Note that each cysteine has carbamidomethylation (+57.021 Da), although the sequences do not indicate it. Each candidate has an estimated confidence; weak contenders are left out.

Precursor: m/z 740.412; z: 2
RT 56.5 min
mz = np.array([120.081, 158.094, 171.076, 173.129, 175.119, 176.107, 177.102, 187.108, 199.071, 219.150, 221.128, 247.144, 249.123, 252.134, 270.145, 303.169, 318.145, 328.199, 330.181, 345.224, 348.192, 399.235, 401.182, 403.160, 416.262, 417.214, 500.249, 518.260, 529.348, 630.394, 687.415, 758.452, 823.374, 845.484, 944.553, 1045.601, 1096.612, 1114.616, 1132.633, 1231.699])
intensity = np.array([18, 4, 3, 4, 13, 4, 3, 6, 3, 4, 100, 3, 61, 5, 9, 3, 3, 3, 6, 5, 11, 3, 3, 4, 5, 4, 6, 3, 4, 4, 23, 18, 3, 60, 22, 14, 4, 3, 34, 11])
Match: TFVSTVSAGTLAGLR
Assignment confidence: 99%
Share of listed intensity explained: 89%
Backbone bonds with an ion: 12 of 14
Protein: Ice nucleation protein (PROFUN_00189, A0A2P6P0Y4)
Residues: 745-759
Organism: Planoprotostelium fungivorum
Observed mass: 1478.809 Da
Stretches of unproven order: T1-F2, G13-L14
Marked peaks: imm(F) (120.081), y1-NH3 (158.094), y1 (175.119), internal-VS (187.108), internal-FV-CO (219.150), a2 (221.128), internal-FV (247.144), b2 (249.123), y3-NH3 (328.199), b3-H2O (330.181), y3 (345.224), b3 (348.192), y4-NH3 (399.235), y4 (416.262), b4-H2O (417.214), b5-H2O (518.260), y5 (529.348), y6 (630.394), y7 (687.415), y8 (758.452), y9 (845.484), y10 (944.553), y11 (1045.601), y12-H2O (1114.616), y12 (1132.633), y13 (1231.699)

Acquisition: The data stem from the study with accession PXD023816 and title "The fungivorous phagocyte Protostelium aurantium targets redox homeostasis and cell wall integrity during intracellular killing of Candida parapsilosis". Organisms in this study: Lodderomyces parapsilosis and Planoprotostelium fungivorum. Sample conditions: material: amoeba trophozoite cytoplasmic granules; medium: 2 mM phosphate buffer with Candida parapsilosis as food; extract: 2% acetic acid extract of membrane pellet, 10 kDa concentrated. Proteins were subjected to digestion with trypsin. Note that the instrument was Q Exactive HF.